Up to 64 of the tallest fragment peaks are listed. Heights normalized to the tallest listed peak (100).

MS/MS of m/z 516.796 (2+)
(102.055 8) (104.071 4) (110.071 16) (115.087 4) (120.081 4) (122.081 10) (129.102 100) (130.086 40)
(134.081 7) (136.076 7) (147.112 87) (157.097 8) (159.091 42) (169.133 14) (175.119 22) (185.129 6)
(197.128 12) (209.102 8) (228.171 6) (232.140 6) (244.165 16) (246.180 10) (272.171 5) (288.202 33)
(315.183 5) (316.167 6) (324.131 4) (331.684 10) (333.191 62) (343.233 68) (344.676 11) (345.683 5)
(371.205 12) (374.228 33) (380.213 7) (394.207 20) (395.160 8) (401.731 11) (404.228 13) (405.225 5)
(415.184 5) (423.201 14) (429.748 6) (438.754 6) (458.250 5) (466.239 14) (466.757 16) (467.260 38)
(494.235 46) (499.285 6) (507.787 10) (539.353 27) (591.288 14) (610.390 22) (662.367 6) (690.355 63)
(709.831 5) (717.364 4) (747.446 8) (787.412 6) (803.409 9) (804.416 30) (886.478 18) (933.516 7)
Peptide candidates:
1) VGEHAPVPVK (confidence 0.99)
PTMs: none
Formula: C47H77N13O13
Calculated monoisotopic mass: 1031.5764 Da
Bond coverage: 9 of 9
Taxon: Marchantia polymorpha
Precursor neutral mass: 1031.577 Da
Stretches of unproven order: none
Fragment annotation: 102.055 (imm. E), 110.071 (imm. H), 129.102 (a(2)), 130.086 (y(1)-NH3), 147.112 (y(1)), 157.097 (b(2)), 169.133 (int PV-CO), 197.128 (int PV), 209.102 (int HA), 228.171 (y(2)-H2O), 246.180 (y(2)), 324.131 (int GEH), 343.233 (y(3)), 345.683 (b(7) 2+), 374.228 (y(7) 2+), 394.207 (b(8) 2+), 405.225 (int HAPV), 423.201 (b(4)), 429.748 (y(8)-H2O 2+), 438.754 (y(8) 2+), 458.250 (y(9)-H2O 2+), 466.239 (a(5)), 467.260 (y(9) 2+), 494.235 (b(5)), 507.787 (prec-H2O 2+), 539.353 (y(5)), 591.288 (b(6)), 610.390 (y(6)), 690.355 (b(7)), 747.446 (y(7)), 787.412 (b(8)), 886.478 (b(9)), 933.516 (y(9))

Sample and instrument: Sample origin: Marchantia polymorpha. Protease used: trypsin. Instrument: Q Exactive Plus (fragmentation by HCD).